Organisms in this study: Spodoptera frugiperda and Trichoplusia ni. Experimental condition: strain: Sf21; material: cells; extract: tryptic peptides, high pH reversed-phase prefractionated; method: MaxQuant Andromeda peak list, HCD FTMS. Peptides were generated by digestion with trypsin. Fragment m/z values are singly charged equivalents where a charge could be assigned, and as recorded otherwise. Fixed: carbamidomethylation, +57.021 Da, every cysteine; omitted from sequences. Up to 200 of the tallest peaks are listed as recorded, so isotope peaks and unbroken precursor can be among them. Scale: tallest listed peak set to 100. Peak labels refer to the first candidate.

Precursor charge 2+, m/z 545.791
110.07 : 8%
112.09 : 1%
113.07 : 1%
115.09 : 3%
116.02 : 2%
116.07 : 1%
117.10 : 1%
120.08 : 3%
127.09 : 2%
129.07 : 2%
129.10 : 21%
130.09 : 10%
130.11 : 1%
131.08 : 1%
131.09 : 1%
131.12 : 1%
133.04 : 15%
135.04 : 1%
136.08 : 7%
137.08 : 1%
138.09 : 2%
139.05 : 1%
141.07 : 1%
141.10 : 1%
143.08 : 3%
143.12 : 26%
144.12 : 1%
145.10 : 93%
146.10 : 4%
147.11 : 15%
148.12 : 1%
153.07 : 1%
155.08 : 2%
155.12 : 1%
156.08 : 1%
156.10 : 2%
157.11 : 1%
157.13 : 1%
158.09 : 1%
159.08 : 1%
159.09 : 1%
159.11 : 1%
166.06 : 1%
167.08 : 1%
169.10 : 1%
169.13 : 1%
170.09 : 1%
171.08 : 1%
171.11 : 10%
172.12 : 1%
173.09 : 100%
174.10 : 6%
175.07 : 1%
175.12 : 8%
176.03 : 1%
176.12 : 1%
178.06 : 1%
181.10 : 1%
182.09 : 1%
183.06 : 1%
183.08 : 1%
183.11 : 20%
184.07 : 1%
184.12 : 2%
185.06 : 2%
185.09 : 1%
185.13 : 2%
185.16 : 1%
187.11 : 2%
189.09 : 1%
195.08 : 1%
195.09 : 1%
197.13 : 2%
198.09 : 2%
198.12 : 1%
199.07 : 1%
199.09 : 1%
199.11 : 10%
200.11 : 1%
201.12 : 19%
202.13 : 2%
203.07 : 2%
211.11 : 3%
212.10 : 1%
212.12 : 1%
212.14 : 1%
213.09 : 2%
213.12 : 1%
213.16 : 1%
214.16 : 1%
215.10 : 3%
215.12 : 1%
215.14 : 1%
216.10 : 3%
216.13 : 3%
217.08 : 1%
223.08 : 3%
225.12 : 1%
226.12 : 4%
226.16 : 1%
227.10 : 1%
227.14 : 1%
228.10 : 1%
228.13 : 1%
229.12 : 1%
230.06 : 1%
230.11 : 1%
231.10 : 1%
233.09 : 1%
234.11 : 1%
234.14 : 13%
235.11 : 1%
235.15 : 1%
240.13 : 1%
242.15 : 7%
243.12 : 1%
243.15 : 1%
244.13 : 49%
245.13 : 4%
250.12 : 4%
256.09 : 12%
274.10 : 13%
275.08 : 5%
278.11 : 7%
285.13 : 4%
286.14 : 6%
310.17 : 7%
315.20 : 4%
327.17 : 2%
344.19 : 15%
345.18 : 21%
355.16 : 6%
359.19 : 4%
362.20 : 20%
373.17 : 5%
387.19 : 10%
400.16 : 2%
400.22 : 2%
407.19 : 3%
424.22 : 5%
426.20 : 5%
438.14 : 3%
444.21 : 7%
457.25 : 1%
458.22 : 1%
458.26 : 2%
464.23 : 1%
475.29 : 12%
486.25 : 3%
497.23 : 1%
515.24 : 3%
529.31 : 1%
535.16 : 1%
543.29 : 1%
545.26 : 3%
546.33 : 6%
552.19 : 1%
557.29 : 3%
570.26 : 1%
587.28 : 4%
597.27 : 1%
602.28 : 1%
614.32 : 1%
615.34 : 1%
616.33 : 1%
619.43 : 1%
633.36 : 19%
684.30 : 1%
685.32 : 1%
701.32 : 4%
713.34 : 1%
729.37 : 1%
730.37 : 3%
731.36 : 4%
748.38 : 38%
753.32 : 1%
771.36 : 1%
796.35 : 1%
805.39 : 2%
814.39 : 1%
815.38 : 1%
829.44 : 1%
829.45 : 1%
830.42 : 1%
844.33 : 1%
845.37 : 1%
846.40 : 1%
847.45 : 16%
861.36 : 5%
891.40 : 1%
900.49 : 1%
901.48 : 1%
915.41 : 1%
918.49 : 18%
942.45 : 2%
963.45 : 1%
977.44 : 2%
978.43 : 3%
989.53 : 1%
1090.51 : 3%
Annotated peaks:
147.11  y1
234.14  y2
362.20  y3
475.29  y4
633.36  y6
748.38  y7
847.45  y8
918.49  y9
989.53  y10
173.09  b2
244.13  b3
129.10  y1-H2O
130.09  y1-NH3
344.19  y3-H2O
345.18  y3-NH3
458.26  y4-NH3
615.34  y6-H2O
616.33  y6-NH3
730.37  y7-H2O
731.36  y7-NH3
829.45  y8-H2O
830.42  y8-NH3
900.49  y9-H2O
155.08  b2-H2O
226.12  b3-H2O
145.10  a2
216.13  a3
115.09  internal AA-CO
131.08  internal SA-CO
141.07  internal SA-H2O
143.08  internal AA
143.12  internal AV-CO
157.13  internal AI-CO
159.08  internal SA
171.11  internal AV
175.07  internal DS-CO
185.06  internal DS-H2O
185.13  internal AI
187.11  internal VD-CO
198.09  internal QS-H2O
203.07  internal DS
214.16  internal IQ-CO
215.10  internal VD
216.10  internal QS
242.15  internal IQ
256.09  internal DSA-H2O
274.10  internal DSA
286.14  internal AVD
373.17  internal AVDS
387.19  internal DSAI
400.22  internal SAIQ
130.11  y1-H2O M+1
131.09  y1-NH3 M+1
144.12  internal AV-CO M+1
146.10  a2 M+1
148.12  y1 M+1
172.12  internal AV M+1
174.10  b2 M+1
199.09  internal QS-H2O M+1
235.15  y2 M+1
243.15  internal IQ M+1
245.13  b3 M+1
Candidates, best first:
1) TAAVDSAIQSK - 0.99
PTMs: none; Molecular formula: C45H79N13O18; Theoretical neutral mass: 1089.5666 Da; Matched intensity: 68%